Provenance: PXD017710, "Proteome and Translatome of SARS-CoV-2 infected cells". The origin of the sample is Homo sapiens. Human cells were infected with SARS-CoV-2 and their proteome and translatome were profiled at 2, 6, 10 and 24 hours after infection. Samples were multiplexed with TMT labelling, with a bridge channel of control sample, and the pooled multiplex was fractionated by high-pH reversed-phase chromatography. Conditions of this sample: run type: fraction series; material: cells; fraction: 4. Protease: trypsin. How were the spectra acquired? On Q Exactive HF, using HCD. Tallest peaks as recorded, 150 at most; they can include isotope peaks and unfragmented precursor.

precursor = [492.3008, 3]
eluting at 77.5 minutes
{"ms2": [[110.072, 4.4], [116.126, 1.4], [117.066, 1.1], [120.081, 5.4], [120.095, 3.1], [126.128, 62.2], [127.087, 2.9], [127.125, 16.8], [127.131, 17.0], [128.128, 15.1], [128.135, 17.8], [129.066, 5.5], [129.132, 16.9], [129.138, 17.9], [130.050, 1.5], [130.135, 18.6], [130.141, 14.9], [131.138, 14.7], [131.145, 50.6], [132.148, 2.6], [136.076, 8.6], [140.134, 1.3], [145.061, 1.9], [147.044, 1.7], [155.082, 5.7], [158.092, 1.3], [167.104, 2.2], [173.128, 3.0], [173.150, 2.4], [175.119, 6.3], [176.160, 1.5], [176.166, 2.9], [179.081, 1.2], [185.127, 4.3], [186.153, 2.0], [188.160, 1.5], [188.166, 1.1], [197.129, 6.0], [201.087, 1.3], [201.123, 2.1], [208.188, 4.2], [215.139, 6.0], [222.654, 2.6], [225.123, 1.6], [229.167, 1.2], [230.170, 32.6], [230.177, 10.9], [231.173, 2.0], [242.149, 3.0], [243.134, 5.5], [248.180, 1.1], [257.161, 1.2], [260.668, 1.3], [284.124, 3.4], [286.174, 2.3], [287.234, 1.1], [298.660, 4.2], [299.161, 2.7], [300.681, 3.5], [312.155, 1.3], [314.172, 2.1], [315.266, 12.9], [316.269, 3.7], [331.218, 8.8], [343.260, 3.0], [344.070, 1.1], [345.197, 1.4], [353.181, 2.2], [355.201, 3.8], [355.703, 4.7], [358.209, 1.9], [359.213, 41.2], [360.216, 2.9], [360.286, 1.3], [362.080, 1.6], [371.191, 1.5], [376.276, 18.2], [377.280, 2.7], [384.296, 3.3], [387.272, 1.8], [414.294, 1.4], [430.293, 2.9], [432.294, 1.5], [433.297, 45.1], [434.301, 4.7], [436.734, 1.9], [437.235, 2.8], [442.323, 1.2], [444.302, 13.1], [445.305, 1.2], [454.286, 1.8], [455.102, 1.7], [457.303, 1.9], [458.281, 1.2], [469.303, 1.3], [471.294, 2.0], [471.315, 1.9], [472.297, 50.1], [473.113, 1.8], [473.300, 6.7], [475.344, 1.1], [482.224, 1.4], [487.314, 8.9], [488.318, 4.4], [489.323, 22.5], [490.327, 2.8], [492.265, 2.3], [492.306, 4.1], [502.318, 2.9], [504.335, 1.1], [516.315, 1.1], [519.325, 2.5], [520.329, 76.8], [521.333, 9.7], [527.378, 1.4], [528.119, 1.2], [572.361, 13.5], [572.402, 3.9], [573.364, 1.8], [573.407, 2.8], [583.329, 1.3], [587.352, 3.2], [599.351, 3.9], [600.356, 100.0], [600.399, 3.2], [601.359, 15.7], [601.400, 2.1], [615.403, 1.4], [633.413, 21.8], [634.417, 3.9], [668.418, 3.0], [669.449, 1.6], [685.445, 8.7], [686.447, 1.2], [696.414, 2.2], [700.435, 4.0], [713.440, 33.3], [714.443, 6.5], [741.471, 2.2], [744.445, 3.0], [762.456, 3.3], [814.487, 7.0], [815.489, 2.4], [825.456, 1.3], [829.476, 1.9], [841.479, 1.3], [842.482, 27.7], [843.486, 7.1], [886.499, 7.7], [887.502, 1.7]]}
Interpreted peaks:
m/z 600.356: b3
m/z 520.329: y3
m/z 126.128: reporter
m/z 131.145: reporter
m/z 472.297: b2
m/z 433.297: y2
m/z 359.213: b1
m/z 713.440: b4
m/z 230.170: intact tag
m/z 842.482: b5
m/z 633.413: y4
m/z 130.135: reporter
m/z 376.276: y1
m/z 129.138: reporter
m/z 128.135: reporter
m/z 127.131: reporter
m/z 129.132: reporter
m/z 127.125: reporter
m/z 601.359: b3 isotope
m/z 128.128: reporter
m/z 130.141: reporter
m/z 131.138: reporter
m/z 572.361: a3
m/z 444.302: a2
m/z 521.333: y3 isotope
m/z 331.218: a1
m/z 685.445: a4
m/z 843.486: b5 isotope
m/z 814.487: a5
m/z 473.300: b2 isotope
m/z 714.443: b4 isotope
m/z 215.139: internal LE-CO
m/z 243.134: internal LE
m/z 434.301: y2 isotope
m/z 634.417: y4 isotope
m/z 762.456: y5
m/z 173.128: internal IS-CO
m/z 242.149: internal IQ
m/z 744.445: y5-H2O
m/z 360.216: b1 isotope
m/z 502.318: y3-H2O
m/z 377.280: y1 isotope
m/z 132.148: reporter isotope
m/z 815.489: a5 isotope
m/z 353.181: internal QLE-H2O
m/z 696.414: b4-NH3
m/z 201.123: internal IS
m/z 231.173: intact tag isotope
m/z 145.061: internal SG
m/z 573.364: a3 isotope
m/z 454.286: b2-H2O
m/z 225.123: internal LE-H2O
m/z 371.191: internal QLE
m/z 615.403: y4-H2O
m/z 260.668: y3^2+
m/z 825.456: b5-NH3
m/z 583.329: b3-NH3
m/z 686.447: a4 isotope
m/z 445.305: a2 isotope
m/z 117.066: internal SG-CO
Call: [TMT6plex]-EIQLEISGK[TMT6plex] (high, 99%)
Modifications: a TMT 6/10/11-plex tag on the N-terminus and a TMT 6/10/11-plex tag on K9
Chemical formula: C60[13C]8H117N13[15N]2O20
Calculated monoisotopic mass: 1473.8808 Da
Precursor mass error: -0.2 ppm
Share of listed intensity explained: 76%
Backbone bonds with an ion: 8 of 8
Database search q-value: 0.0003
From protein: Nucleolar complex protein 2 homolog (NOC2L, Q9Y3T9)
Protein positions: 629-637
Organism: Homo sapiens
Neutral mass: 1473.881 Da
Residues whose order the peaks leave open: none